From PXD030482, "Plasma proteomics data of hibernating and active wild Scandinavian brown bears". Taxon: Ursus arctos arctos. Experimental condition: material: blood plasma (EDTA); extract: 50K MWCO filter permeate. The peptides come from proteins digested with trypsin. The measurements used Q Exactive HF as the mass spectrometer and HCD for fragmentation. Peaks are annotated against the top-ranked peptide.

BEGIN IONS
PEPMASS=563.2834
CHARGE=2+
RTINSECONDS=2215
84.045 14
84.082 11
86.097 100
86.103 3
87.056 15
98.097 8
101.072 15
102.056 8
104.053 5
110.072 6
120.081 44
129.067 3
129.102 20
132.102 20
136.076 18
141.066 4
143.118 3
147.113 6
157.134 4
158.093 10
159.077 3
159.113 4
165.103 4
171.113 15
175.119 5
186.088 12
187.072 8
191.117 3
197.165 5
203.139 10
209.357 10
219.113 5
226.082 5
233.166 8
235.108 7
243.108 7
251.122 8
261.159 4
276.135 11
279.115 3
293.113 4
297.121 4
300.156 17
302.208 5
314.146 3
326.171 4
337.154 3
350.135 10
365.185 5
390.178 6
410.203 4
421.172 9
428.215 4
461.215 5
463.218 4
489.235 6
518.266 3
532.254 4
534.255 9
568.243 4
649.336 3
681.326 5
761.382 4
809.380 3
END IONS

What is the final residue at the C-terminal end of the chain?
Leucine or isoleucine, written L/I.

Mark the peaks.
Imm-E-H2O: 84.045
Imm-L/I: 86.097
Imm-N: 87.056
Imm-Q: 101.072
Imm-E: 102.056
Imm-F: 120.081
y1+: 132.102
Imm-Y: 136.076
a2+: 143.118
internal NA-CO: 158.093
internal GE-CO: 159.077
b2+: 171.113
internal NA: 186.088
internal GE: 187.072
internal AF-CO: 191.117
y2+: 203.139
internal AF: 219.113
internal YA: 235.108
internal QN: 243.108
internal FQ: 276.135
internal EY: 293.113
b3+: 300.156
internal QNA: 314.146
internal GEY: 350.135
internal FQN: 390.178
internal GEYA: 421.172
y4-NH3+: 428.215
internal AFQN: 461.215
b4+: 463.218
b5+: 534.255
b6+: 681.326
b7+: 809.380

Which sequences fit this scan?
LGEYAFQNAL - 0.99

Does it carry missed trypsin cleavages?
There are none.